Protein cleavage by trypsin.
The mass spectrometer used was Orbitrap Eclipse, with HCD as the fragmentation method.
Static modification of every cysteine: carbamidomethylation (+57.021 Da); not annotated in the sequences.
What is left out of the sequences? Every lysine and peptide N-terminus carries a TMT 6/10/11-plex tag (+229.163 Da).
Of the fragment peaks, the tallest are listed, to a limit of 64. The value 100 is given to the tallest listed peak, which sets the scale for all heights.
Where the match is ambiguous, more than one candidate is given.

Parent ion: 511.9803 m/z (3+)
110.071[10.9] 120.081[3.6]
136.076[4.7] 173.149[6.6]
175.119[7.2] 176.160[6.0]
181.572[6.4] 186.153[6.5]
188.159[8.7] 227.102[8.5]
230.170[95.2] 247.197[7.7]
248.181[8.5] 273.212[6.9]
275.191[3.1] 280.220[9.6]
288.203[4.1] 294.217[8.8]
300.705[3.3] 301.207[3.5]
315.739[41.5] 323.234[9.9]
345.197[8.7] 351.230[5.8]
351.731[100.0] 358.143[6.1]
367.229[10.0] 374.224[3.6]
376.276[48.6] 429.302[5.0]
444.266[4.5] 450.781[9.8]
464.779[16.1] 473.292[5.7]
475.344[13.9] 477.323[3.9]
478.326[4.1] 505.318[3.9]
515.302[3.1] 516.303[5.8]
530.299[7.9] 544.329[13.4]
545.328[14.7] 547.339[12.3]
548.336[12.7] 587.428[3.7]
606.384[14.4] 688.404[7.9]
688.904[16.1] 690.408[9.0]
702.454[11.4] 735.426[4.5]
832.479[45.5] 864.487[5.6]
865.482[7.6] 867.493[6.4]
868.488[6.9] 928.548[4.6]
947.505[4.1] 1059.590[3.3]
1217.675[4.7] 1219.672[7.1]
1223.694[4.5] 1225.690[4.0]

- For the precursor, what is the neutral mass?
  Neutral mass: 1532.919 Da; formula: (m/z − 1.00728) × 3.

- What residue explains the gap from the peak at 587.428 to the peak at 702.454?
  The spacing of 115.026 matches aspartate (D), whose residue mass is 115.027.

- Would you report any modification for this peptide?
  The answer is no.

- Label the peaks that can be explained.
  230.170 is cleaved tag, 294.217 is b1^2, 351.731 is b2^2, 358.143 is int. PEM, 376.276 is y1, 464.779 is b4^2, 475.344 is y2, 530.299 is b5^2, 587.428 is b1, 606.384 is y3, 702.454 is b2, 735.426 is y4, 832.479 is y5, 928.548 is b4, 947.505 is y6, 1059.590 is b5

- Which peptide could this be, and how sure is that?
  KDPEMVK (confidence 0.99)

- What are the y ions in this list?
  y1, y2, y3, y4, y5 and y6.

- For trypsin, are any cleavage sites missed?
  Yes: after K1 (1 in all).